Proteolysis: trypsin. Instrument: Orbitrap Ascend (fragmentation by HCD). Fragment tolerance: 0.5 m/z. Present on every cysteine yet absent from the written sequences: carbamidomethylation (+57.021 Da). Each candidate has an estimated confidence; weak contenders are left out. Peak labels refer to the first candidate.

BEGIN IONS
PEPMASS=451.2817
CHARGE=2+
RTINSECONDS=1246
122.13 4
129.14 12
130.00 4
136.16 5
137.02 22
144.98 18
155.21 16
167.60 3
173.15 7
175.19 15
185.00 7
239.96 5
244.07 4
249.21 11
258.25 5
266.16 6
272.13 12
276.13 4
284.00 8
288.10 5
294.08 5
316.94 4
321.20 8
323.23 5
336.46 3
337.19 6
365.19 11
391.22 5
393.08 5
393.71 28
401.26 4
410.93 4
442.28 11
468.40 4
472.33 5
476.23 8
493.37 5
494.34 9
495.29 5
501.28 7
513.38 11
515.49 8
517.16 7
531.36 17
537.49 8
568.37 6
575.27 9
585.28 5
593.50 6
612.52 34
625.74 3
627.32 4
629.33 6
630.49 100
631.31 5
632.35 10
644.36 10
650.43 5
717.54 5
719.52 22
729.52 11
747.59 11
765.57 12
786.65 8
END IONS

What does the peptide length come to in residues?
8 residues in total.

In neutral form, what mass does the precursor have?
M = (m/z − 1.00728) × 2 = 900.549 Da.

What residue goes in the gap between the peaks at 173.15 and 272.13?
The two peaks differ by 98.98; this matches valine (V), residue mass 99.07.

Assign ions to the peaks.
y1 (155.21), y3 (365.19), y4 (531.36), y5 (630.49), y6 (729.52), y7 (786.65), y7 2+ (393.71), b2 (173.15), b3 (272.13), b5 (537.49), b7 (747.59), y1-H2O (137.02), a2 (144.98), a3 (244.07), a7 (719.52), precursor-H2O 2+ (442.28), y5 isotope (631.31)

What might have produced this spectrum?
DGVVR[Label:13C(6)15N(4)]PLK[Label:13C(6)15N(2)] [0.99]

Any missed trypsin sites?
No missed sites.

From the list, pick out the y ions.
y1, y3, y4, y5, y6 and y7.

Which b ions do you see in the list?
b2, b3, b5 and b7.

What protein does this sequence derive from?
Fatty acid synthase (FASN, P49327), residues 1820 to 1827.